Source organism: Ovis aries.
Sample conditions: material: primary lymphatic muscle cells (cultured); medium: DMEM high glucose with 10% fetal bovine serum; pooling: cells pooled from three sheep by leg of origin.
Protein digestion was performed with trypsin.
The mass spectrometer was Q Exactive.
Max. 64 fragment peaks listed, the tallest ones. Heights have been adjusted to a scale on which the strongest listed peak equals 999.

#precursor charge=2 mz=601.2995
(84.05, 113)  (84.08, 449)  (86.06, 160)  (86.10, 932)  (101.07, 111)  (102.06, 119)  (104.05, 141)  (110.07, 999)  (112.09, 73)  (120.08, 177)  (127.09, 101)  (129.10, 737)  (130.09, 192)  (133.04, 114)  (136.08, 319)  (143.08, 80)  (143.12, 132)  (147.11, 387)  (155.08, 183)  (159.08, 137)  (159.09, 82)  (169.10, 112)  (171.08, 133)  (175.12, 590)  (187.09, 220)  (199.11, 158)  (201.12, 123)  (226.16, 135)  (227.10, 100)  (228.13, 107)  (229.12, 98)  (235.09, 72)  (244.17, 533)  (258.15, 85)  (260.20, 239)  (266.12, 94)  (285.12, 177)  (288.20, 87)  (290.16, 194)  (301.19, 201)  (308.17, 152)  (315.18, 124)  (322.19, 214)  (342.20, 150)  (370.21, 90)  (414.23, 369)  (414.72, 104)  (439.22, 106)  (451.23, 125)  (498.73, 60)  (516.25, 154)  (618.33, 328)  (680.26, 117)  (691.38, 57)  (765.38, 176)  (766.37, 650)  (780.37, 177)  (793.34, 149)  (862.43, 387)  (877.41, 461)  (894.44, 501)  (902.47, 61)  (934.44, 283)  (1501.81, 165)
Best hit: GLHQSVEEFR, very strong
Modified residues: none
Monoisotopic mass: 1200.5887 Da
Mass error: -3.6 ppm
Matched intensity: 40%
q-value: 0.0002
Stretches of unproven order: G1-L2, S5-E7
Matched peaks: 84.05: immonium E-H2O | 86.10: immonium L/I | 101.07: immonium Q | 102.06: immonium E | 110.07: immonium H | 112.09: immonium R-NH3 | 120.08: immonium F | 143.12: a2+ | 175.12: y1+ | 290.16: b3-H2O+ | 308.17: b3+ | 322.19: y2+ | 451.23: y3+ | 516.25: y8++ | 766.37: y6+ | 877.41: y7-NH3+ | 894.44: y7+